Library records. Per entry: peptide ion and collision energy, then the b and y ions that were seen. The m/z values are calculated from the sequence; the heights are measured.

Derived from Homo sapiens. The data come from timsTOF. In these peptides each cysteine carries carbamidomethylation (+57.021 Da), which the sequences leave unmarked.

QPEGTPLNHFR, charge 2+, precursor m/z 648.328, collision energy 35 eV
355.161 92 b3
459.246 38 y3
573.289 49 y4
686.373 78 y5
783.426 100 y6
884.474 86 y7
941.495 81 y8
1070.538 70 y9

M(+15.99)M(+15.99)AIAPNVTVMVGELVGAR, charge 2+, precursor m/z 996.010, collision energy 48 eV
366.115 65 b3
479.199 69 b4
515.330 28 y5
550.236 58 b5
644.373 71 y6
701.394 61 y7
800.462 12 y8
931.503 100 y9
1131.619 51 y11
1441.783 46 y14

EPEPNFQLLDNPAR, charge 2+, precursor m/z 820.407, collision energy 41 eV
227.103 58 b2
246.156 62 y2
343.209 100 y3
457.252 60 y4
572.279 97 y5
685.363 47 y6
798.447 40 y7
926.505 37 y8
1284.670 53 y11

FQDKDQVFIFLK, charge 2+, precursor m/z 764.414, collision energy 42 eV
260.197 83 y2
276.134 72 b2
391.161 24 b3
407.265 95 y3
520.349 64 y4
634.283 8 b5
667.418 63 y5
762.342 48 b6
766.486 17 y6
861.410 82 b7
894.545 48 y7
1008.479 100 b8
1009.572 10 y8
1121.563 54 b9
1252.694 38 y10

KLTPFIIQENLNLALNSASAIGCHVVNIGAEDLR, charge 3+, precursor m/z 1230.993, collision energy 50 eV
403.230 100 y3
603.310 33 y5
660.331 74 y6
700.439 62 b6
776.899 94 y14++
813.523 49 b7
986.527 48 y9
991.989 65 y19++
1048.531 52 y20++
1070.625 22 b9